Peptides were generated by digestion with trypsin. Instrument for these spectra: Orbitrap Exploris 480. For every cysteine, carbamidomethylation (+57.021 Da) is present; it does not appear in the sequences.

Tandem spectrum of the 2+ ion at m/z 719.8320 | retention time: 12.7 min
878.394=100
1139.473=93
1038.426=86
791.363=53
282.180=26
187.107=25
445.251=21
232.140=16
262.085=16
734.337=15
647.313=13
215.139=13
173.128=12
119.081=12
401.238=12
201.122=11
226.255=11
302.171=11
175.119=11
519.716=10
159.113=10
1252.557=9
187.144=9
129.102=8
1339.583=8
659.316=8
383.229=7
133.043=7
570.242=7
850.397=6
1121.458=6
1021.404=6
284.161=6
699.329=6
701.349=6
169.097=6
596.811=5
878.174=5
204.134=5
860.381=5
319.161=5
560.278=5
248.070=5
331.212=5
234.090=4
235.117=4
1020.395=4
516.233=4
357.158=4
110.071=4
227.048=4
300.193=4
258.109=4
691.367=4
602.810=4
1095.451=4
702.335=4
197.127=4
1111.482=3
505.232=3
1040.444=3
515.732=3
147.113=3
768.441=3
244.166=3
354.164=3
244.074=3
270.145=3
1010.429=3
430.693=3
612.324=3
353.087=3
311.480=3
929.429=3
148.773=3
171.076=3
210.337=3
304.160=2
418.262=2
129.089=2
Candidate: VSITCSGSSS[Formyl]NVGR
Certainty: high, 85%
PTMs: formylation on S10
Elemental formula: C55H95N19O24S
Precursor mass error: -1.6 ppm
Matched intensity: 79%
Order not shown by the fragments: none
Labelled peaks: [(175.12, "y1"), (232.14, "y2"), (331.21, "y3"), (445.25, "y4"), (560.28, "y5"), (647.31, "y6"), (734.34, "y7"), (791.36, "y8"), (878.39, "y9"), (1038.43, "y10"), (519.72, "y10(2+)"), (1139.47, "y11"), (570.24, "y11(2+)"), (1252.56, "y12"), (1339.58, "y13"), (187.11, "b2"), (300.19, "b3"), (401.24, "b4"), (860.38, "y9-H2O"), (430.69, "y9-H2O(2+)"), (1021.40, "y10-NH3"), (1121.46, "y11-H2O"), (169.10, "b2-H2O"), (282.18, "b3-H2O"), (383.23, "b4-H2O"), (159.11, "a2"), (173.13, "int(SI-CO)"), (187.14, "int(IT-CO)"), (197.13, "int(IT-H2O)"), (201.12, "int(SI)"), (215.14, "int(IT)"), (234.09, "int(TC-CO)"), (244.07, "int(TC-H2O)"), (248.07, "int(CS)"), (262.09, "int(TC)"), (284.16, "int(SIT-H2O)"), (302.17, "int(SIT)"), (133.04, "immonium C(cam)")]